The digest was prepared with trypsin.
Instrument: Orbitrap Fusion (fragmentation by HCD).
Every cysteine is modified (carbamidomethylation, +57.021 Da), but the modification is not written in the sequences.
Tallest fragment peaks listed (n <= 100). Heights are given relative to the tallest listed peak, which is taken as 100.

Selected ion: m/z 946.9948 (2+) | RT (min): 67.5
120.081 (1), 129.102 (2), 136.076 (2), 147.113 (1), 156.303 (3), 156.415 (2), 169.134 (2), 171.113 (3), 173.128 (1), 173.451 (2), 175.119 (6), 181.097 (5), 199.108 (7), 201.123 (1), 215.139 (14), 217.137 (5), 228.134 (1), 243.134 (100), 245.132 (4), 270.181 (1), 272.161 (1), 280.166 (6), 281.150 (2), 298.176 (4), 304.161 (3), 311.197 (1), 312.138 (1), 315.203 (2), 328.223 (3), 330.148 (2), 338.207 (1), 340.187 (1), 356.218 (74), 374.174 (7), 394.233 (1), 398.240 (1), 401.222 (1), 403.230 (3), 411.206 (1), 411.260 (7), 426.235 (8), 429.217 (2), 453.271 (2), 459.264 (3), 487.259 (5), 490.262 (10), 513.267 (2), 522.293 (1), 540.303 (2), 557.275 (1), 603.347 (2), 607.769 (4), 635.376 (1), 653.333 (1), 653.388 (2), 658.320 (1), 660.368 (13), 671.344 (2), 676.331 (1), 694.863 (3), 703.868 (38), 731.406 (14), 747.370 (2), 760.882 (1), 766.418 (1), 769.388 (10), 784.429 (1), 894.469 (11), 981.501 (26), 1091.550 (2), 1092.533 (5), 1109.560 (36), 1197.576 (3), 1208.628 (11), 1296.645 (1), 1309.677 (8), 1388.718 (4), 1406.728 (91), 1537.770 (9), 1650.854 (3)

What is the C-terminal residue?
Arginine, R.

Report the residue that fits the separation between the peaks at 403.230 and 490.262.
The interval measures 87.032 and matches serine (S), residue mass 87.032.

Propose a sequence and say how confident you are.
IEIMPTVQSYAGLSVER, probability 99%

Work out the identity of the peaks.
175.119 [y1], 304.161 [y2], 403.230 [y3], 490.262 [y4], 603.347 [y5], 660.368 [y6], 731.406 [y7], 894.469 [y8], 981.501 [y9], 1109.560 [y10], 1208.628 [y11], 1309.677 [y12], 1406.728 [y13], 703.868 [y13^2], 1537.770 [y14], 769.388 [y14^2], 1650.854 [y15], 243.134 [b2], 356.218 [b3], 487.259 [b4], 784.429 [b7], 1091.550 [y10-H2O], 1092.533 [y10-NH3], 1388.718 [y13-H2O], 694.863 [y13-H2O^2], 760.882 [y14-NH3^2], 338.207 [b3-H2O], 766.418 [b7-H2O], 215.139 [a2], 328.223 [a3], 459.264 [a4], 171.113 [internal GL], 173.128 [internal TV-CO], 181.097 [internal PT-H2O], 199.108 [internal PT], 201.123 [internal TV], 217.137 [internal IM-CO], 228.134 [internal VQ], 245.132 [internal IM], 280.166 [internal PTV-H2O], 298.176 [internal PTV], 312.138 [internal MPT-H2O], 330.148 [internal MPT], 374.174 [internal EIM], 426.235 [internal PTVQ], 429.217 [internal MPTV], 513.267 [internal PTVQS], 676.331 [internal PTVQSY], 136.076 [imm(Y)]

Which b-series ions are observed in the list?
b2, b3, b4 and b7.